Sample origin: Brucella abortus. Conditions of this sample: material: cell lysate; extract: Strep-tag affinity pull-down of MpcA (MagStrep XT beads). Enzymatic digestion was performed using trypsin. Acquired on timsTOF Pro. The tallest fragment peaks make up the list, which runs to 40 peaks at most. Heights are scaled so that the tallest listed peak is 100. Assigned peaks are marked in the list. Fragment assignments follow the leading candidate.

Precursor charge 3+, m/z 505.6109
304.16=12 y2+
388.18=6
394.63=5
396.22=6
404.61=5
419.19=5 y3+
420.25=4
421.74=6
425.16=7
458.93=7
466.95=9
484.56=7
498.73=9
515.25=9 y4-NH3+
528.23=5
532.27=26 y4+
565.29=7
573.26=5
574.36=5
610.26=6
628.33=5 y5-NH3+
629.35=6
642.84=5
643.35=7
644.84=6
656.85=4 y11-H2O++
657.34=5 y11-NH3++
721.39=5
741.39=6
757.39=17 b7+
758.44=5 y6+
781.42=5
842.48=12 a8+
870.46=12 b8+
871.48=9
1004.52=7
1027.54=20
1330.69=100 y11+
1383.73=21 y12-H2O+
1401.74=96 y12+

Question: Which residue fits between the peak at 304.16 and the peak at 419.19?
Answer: Between the peaks lies a gap of 115.03, matching aspartate (D), for which the residue mass is 115.03.

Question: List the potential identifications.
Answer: IATARDELIIDER
Probability correct: 99%
Competing matches: none

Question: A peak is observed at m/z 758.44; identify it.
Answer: The ion y6+ gives the peak at m/z 758.44; it corresponds to the last 6 residues (LIIDER), charge 1+.

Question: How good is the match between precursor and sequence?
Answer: The mass error is +0.6 ppm, as the calculated m/z is 505.6106.

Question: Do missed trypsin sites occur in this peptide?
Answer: The chain stayed uncut after R5, which makes 1.

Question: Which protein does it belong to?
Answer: DNA-directed RNA polymerase subunit beta' (rpoC, Q57CP9), residues 1366 to 1378.